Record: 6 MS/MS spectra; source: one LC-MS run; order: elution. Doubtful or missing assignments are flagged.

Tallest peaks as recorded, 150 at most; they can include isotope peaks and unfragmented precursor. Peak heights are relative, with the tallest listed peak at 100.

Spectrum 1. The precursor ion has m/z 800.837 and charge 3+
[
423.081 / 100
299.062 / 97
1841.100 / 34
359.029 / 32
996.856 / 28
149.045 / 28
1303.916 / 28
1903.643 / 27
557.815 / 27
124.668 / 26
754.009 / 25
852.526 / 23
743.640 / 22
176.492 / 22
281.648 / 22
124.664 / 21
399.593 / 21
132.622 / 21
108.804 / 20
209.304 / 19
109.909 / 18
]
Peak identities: none
Peptide: no confident match

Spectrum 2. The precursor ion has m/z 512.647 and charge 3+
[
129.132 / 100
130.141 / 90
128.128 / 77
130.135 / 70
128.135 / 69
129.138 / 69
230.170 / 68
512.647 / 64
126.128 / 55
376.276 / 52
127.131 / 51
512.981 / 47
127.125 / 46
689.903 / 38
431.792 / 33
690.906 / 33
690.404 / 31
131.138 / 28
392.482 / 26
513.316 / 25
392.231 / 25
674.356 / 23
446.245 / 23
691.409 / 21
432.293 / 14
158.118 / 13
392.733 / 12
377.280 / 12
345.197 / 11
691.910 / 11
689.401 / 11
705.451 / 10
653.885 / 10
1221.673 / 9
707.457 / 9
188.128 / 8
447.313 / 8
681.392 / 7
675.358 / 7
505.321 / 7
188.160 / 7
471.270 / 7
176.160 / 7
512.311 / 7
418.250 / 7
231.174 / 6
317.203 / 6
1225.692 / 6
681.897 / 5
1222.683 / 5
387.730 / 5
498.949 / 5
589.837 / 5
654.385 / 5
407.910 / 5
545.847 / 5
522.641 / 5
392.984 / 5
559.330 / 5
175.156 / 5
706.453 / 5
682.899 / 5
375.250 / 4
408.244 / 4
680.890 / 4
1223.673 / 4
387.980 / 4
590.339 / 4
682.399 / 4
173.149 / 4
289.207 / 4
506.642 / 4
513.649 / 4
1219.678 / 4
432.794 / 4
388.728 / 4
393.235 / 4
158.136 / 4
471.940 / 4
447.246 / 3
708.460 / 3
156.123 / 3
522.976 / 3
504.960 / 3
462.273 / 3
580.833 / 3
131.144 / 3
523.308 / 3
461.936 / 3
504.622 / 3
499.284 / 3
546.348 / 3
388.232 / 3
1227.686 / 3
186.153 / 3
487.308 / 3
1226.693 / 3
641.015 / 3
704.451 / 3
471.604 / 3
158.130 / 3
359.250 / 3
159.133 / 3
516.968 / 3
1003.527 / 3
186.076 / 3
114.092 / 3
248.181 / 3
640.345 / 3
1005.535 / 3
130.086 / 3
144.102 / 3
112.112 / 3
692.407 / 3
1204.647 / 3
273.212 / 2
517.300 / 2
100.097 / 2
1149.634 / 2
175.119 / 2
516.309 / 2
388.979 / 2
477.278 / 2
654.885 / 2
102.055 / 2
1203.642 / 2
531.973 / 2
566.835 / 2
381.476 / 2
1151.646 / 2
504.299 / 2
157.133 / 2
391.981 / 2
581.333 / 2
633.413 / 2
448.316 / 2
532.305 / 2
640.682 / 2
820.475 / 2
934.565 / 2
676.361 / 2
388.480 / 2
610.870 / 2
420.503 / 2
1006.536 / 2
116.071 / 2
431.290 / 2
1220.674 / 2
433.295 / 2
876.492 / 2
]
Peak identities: 376.28 is y_1 +K[TMT6plex], 505.32 is y_2 +E, 431.79 is y_3++ +K[TMT6plex], 545.85 is y_5++ +ID, 317.20 is b_1 +[TMT6plex]-S, 446.25 is b_2 +E, 559.33 is b_3 +I, 674.36 is b_4 +D, 516.31 is b_5++ +K[TMT6plex], 580.83 is b_6++ +E, 359.25 is y_1-NH3, 487.31 is y_2-H2O, 289.21 is a_1, 418.25 is a_2, 506.64 is prec-H2O+++, 512.65 is prec+++, 102.06 is imm E, 230.17 is intact tag, 126.13 is reporter ion, 127.13 is reporter ion, 127.13 is reporter ion, 128.13 is reporter ion, 128.14 is reporter ion, 129.13 is reporter ion, 129.14 is reporter ion, 130.14 is reporter ion, 130.14 is reporter ion, 131.14 is reporter ion, 131.14 is reporter ion, 231.17 is intact tag iso1, 377.28 is y_1 iso1, 432.29 is y_3++ iso1, 432.79 is y_3++ iso2, 433.30 is y_3++ iso3, 447.25 is b_2 iso1, 512.98 is prec+++ iso1, 513.32 is prec+++ iso2, 513.65 is prec+++ iso3, 546.35 is y_5++ iso1, 581.33 is b_6++ iso1, 675.36 is b_4 iso1, 676.36 is b_4 iso2
Peptide: [TMT6plex]-SEIDK[TMT6plex]EK[TMT6plex] [45%] or [TMT6plex]-SELDK[TMT6plex]EK[TMT6plex] [45%] or another sequence or form [10%]
The I/L forms fit the peaks equally well.

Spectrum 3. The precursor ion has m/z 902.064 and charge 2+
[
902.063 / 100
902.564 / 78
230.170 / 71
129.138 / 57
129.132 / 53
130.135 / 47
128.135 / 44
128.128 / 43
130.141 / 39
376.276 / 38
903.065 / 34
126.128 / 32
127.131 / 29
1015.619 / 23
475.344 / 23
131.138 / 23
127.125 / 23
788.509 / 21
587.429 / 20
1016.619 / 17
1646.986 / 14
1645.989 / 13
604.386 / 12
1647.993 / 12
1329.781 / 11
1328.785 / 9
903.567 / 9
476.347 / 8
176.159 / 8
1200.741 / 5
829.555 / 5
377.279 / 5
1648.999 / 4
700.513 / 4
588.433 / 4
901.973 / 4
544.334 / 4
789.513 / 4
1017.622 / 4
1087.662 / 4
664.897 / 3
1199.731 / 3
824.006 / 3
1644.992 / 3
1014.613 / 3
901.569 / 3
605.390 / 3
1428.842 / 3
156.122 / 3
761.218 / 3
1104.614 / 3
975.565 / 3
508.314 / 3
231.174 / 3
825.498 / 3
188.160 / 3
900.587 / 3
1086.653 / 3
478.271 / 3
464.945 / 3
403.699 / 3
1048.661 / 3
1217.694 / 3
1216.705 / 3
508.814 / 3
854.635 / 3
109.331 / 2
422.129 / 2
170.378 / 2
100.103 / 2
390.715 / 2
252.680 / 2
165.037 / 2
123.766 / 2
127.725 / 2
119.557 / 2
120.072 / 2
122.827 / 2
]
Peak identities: 376.28 is y_1 +K[TMT6plex], 475.34 is y_2 +V, 604.39 is y_3 +E, 788.51 is y_5 +AL, 1216.71 is y_9, 587.43 is b_1 +[TMT6plex]-K[TMT6plex], 700.51 is b_2 +L, 829.56 is b_3 +E, 1015.62 is b_5 +AD, 508.31 is b_5++, 1086.65 is b_6 +A, 1199.73 is b_7 +L, 1328.79 is b_8 +E, 664.90 is b_8++, 902.06 is prec++, 230.17 is intact tag, 126.13 is reporter ion, 127.13 is reporter ion, 127.13 is reporter ion, 128.13 is reporter ion, 128.14 is reporter ion, 129.13 is reporter ion, 129.14 is reporter ion, 130.14 is reporter ion, 130.14 is reporter ion, 131.14 is reporter ion, 231.17 is intact tag iso1, 377.28 is y_1 iso1, 476.35 is y_2 iso1, 508.81 is b_5++ iso1, 588.43 is b_1 iso1, 605.39 is y_3 iso1, 789.51 is y_5 iso1, 902.56 is prec++ iso1, 903.07 is prec++ iso2, 903.57 is prec++ iso3, 1016.62 is b_5 iso1, 1017.62 is b_5 iso2, 1087.66 is b_6 iso1, 1329.78 is b_8 iso1
Peptide: [TMT6plex]-K[TMT6plex]LEADALEVK[TMT6plex] [99%]
Species: Mus musculus

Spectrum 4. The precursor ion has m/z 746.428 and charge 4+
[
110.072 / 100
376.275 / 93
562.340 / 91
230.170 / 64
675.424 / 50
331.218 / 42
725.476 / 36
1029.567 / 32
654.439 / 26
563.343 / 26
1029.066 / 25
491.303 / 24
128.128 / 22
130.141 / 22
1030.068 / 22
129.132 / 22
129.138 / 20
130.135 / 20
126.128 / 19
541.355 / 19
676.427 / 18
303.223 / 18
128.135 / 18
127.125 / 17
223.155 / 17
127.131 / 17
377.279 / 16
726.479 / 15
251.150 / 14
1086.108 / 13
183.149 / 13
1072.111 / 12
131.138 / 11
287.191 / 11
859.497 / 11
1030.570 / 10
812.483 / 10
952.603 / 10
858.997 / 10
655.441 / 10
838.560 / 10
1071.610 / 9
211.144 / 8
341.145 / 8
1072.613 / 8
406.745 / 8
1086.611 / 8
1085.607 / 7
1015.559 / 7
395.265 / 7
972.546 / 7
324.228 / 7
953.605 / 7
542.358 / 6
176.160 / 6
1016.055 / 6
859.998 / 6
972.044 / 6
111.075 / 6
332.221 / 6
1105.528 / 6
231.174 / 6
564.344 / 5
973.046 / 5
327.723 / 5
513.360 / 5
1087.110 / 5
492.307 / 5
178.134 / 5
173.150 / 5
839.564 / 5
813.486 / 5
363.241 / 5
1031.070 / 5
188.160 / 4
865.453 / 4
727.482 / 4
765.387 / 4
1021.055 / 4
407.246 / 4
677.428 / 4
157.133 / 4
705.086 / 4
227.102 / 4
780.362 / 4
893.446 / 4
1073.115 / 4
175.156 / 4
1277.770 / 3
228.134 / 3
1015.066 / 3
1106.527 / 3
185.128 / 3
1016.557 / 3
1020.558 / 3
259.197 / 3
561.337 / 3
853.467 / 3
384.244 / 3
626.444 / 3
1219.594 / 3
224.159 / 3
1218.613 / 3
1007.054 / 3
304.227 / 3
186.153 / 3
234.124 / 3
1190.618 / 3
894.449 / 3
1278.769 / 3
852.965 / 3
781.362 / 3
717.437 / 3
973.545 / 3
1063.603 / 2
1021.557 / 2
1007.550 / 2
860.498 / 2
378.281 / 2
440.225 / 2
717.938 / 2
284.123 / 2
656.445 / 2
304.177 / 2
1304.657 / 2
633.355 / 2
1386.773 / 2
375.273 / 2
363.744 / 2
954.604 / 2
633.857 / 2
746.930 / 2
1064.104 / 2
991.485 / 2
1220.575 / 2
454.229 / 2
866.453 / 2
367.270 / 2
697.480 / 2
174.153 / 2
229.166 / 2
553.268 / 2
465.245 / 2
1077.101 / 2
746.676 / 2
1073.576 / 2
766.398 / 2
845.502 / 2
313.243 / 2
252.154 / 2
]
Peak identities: none
Peptide: no confident match

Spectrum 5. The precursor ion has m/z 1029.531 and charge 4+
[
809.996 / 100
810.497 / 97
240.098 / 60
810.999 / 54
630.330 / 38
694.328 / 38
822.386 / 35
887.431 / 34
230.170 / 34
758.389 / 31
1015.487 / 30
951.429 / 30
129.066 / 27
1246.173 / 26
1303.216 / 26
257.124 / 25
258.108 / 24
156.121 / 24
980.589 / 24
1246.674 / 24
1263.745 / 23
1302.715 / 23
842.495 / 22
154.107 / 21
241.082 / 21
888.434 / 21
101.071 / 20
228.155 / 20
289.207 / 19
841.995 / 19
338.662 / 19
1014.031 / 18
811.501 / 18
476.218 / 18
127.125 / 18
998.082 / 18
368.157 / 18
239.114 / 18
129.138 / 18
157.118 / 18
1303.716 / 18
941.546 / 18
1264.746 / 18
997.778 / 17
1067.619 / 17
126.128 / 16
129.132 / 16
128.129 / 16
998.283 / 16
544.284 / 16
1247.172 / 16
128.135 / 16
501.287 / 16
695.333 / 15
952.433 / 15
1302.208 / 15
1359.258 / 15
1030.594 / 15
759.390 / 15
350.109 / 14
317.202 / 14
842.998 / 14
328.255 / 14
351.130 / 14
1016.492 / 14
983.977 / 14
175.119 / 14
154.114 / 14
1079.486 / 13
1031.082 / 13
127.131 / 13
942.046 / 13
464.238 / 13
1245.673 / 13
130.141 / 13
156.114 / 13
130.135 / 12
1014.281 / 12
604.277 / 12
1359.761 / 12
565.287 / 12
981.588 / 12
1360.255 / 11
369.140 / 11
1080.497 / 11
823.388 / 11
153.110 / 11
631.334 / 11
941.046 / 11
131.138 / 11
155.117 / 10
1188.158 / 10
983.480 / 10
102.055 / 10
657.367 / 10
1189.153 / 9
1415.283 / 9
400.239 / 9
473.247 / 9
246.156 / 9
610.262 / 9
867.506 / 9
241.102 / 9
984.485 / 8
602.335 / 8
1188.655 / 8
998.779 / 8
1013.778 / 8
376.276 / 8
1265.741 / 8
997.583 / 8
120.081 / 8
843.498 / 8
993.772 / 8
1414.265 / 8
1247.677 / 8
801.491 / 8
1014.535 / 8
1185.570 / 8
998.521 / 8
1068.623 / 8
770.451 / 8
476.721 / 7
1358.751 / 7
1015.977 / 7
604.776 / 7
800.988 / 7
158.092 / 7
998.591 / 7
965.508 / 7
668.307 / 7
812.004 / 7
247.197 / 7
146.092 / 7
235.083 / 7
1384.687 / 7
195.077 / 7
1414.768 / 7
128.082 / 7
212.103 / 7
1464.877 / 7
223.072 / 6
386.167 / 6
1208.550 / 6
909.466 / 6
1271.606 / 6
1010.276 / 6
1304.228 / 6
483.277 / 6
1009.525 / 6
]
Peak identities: none
Peptide: unassigned

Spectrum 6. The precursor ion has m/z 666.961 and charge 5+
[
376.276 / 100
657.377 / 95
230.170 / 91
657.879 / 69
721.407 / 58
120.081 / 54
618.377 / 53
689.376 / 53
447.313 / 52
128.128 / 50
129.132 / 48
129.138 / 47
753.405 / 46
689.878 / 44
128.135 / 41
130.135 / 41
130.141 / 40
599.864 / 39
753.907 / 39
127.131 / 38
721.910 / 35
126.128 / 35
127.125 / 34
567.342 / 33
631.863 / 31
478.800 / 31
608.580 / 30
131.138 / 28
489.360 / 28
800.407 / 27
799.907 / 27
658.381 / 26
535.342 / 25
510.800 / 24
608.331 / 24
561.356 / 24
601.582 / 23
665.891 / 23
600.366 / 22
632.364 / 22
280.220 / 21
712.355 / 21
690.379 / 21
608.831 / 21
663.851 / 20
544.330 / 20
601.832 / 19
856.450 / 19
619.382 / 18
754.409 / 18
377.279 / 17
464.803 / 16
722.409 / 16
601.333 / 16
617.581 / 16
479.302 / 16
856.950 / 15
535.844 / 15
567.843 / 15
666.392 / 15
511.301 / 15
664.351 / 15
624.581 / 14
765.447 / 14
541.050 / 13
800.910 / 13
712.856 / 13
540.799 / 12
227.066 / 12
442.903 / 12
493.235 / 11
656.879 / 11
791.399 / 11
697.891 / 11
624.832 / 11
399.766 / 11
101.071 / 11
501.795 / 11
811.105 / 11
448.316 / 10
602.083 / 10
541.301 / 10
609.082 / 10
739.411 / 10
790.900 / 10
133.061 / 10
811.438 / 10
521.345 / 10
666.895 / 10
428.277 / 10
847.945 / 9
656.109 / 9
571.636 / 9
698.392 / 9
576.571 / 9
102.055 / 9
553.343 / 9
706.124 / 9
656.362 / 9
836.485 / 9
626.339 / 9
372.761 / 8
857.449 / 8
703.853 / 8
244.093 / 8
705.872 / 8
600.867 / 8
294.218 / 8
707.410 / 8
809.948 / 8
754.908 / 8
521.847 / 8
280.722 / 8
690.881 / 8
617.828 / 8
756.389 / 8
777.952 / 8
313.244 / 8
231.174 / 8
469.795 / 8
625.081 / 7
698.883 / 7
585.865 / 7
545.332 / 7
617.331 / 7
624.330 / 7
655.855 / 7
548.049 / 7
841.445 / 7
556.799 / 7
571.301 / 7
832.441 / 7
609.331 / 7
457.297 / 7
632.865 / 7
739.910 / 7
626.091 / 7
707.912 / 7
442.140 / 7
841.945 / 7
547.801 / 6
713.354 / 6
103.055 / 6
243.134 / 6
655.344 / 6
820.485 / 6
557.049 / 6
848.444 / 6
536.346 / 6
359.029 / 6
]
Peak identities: none
Peptide: unassigned

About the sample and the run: The sample originates from Mus musculus. Sample conditions: strain: C57BL/6 background; material: tibialis anterior muscle; health: mixed: healthy and Duchenne muscular dystrophy models; multiplexed genotypes: wild type, mdx, mdx52 (3 mice each); fraction: IEF fraction 66. Cleaved with trypsin. How were the spectra acquired? On Q Exactive, using HCD.